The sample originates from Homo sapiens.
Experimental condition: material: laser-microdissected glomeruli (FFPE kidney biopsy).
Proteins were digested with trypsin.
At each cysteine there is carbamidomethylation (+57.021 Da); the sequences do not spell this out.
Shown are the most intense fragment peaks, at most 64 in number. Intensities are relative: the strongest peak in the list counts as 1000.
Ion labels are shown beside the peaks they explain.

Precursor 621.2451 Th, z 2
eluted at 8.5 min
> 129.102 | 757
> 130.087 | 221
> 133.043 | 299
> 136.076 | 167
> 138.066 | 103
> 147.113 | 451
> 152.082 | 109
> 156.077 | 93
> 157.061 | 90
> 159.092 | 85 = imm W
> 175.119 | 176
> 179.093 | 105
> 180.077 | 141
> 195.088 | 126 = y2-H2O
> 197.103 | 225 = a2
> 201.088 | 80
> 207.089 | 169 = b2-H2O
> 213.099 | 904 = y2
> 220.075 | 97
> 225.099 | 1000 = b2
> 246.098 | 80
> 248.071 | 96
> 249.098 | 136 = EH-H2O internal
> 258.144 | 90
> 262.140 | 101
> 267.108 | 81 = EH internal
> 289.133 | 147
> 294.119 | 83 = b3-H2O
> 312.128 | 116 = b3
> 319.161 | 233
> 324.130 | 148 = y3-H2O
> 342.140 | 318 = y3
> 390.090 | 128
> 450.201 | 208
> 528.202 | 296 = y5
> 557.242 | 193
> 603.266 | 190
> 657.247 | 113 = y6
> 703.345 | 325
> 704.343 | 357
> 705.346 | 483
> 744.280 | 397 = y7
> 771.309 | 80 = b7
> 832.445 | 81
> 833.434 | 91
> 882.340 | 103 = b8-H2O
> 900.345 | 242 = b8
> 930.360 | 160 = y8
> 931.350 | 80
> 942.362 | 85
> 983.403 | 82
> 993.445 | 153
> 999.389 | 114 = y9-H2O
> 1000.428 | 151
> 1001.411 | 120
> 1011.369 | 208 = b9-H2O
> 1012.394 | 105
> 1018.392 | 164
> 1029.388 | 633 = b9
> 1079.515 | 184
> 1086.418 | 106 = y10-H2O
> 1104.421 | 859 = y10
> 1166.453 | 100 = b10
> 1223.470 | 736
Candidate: HSSWSEGEEHG (prob. 0.99)
Mods: none
Elemental formula: C51H68N16O21
Error: +0.9 ppm
Intensity explained: 47%
Bonds covered: 10 of 10
From protein: Filaggrin-2 (FLG2, Q5D862)
Protein positions: 131-141
Cleavage: one end was not made by the enzyme